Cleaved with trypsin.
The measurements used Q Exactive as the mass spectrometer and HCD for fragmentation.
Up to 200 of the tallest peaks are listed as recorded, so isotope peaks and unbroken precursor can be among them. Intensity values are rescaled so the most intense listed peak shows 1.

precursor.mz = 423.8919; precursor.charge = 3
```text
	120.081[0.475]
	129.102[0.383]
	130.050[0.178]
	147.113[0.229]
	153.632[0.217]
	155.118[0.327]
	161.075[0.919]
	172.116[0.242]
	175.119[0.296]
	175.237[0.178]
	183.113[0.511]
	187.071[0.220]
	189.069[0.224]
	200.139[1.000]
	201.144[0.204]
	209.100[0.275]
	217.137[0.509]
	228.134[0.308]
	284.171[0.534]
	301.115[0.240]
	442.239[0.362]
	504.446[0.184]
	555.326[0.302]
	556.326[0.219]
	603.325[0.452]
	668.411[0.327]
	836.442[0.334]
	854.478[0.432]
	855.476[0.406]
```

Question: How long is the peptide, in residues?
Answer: It has 12 residues.

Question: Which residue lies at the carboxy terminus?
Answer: Residue: lysine (K).

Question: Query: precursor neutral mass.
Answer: Mass (neutral) 1268.654 Da, computed as (m/z − 1.00728) × 3.

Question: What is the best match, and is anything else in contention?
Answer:
#1 GMNLGELLGTHK (confidence 0.99)

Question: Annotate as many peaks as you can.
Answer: 129.102: y1-H2O; 147.113: y1; 161.075: a2; 189.069: b2; 284.171: y2; 442.239: y4; 555.326: y5; 556.326: y5 13C; 668.411: y6; 854.478: y8; 855.476: y8 13C

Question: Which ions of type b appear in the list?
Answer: b2.

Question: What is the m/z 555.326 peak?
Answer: Peak m/z 555.326 -> y5: the last 5 residues (LGTHK), charge 1+.

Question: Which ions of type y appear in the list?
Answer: y1, y2, y4, y5, y6 and y8.